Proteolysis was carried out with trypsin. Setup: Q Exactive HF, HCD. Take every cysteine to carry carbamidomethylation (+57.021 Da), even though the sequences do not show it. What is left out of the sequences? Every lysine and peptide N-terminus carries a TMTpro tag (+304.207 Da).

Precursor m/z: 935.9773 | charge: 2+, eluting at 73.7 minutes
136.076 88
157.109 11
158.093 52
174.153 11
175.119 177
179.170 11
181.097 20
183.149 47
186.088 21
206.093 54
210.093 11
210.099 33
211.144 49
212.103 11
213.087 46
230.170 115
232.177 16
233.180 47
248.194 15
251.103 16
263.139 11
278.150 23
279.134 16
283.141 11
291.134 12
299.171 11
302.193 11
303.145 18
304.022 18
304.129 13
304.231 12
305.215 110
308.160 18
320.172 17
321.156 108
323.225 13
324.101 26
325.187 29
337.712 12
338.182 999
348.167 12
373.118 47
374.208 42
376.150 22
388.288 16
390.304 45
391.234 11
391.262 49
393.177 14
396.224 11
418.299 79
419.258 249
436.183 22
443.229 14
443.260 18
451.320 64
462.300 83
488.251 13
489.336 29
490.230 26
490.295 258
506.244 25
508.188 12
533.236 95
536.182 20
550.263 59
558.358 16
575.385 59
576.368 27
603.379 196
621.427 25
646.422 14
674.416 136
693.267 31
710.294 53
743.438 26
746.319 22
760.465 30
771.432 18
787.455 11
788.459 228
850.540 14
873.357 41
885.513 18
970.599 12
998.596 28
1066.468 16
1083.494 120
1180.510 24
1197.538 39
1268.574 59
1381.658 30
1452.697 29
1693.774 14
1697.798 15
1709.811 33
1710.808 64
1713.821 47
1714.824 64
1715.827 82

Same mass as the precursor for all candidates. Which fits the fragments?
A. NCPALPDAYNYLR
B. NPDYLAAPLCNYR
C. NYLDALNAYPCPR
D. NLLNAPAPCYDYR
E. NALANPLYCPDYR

Option E, NALANPLYCPDYR.

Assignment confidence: 99%
Explained peaks:
y2: 338.182
b2: 490.295
b1: 419.258
b5: 788.459
b3: 603.379
y1: 175.119
b4: 674.416
y8: 1083.494
tag ion: 305.215
y2-NH3: 321.156
y4-NH3: 533.236
Imm-Y: 136.076
a2: 462.300
y10: 1268.574
a3: 575.385
y4: 550.263
y5: 710.294
y1-NH3: 158.093
a1: 391.262
internal PL: 211.144
internal CPD: 373.118
internal PL-CO: 183.149
internal PD: 213.087
internal PLY: 374.208
y6: 873.357
y9: 1197.538
y5-NH3: 693.267
y11: 1381.658
a5: 760.465
y12: 1452.697
internal NPL: 325.187
b7: 998.596
internal YC: 324.101
y9-NH3: 1180.510
internal PDY: 376.150
internal PLYCPD: 746.319
y3-NH3: 436.183
internal AN: 186.088
internal YCPD: 536.182
b6: 885.513
b5-NH3: 771.432
y2-H2O: 320.172
y8-NH3: 1066.468
a4: 646.422
internal NPLY: 488.251
a7: 970.599
internal NP: 212.103
internal LAN: 299.171
internal ANP: 283.141
internal LANP: 396.224
y1-H2O: 157.109